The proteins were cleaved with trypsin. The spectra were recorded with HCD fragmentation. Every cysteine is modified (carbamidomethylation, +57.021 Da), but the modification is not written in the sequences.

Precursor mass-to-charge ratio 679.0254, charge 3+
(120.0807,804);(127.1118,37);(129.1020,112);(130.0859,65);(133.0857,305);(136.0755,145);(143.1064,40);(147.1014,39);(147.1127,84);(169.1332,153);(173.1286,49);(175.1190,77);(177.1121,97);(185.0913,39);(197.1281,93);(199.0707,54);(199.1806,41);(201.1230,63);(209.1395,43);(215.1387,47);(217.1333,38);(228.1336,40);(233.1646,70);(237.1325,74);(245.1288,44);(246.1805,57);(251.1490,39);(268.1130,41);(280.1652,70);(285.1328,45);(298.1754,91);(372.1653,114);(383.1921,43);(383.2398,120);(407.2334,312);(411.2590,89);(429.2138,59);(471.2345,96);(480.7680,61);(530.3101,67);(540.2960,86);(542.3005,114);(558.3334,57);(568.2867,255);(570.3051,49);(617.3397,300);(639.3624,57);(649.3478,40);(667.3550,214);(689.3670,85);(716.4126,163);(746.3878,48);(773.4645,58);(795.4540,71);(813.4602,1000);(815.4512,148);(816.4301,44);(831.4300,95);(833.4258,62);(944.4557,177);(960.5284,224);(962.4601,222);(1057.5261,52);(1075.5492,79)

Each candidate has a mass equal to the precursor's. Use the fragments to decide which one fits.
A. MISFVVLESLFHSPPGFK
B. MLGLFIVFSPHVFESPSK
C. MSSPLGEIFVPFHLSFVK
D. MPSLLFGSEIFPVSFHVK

(D)
Counting the matched b and y ions gives 2 for A, 2 for B, 4 for C and 17 for D.

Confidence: confident
Identified fragments: immonium F (120.08); y1-H2O (129.10); y1-NH3 (130.09); y1 (147.11); internal-PV-CO (169.13); internal-SL-CO (173.13); internal-PS (185.09); internal-PV (197.13); internal-SL (201.12); internal-HV-CO (209.14); internal-FP-CO (217.13); internal-HV (237.13); internal-FP (245.13); y2 (246.18); internal-PSL-H2O (280.17); internal-FH (285.13); internal-PSL (298.18); internal-SFH (372.17); y3 (383.24); y7++ (407.23); internal-PSLL (411.26); b4 (429.21); internal-VSFH (471.23); y8++ (480.77); y4 (530.31); b5 (542.30); internal-PVSFH (568.29); y5 (617.34); internal-PVSFHV (667.36); b6 (689.37); y6 (716.41); b7 (746.39); y7-H2O (795.45); y7 (813.46); b8 (833.43); b9-H2O (944.46); y8 (960.53); b9 (962.46); b10 (1075.55)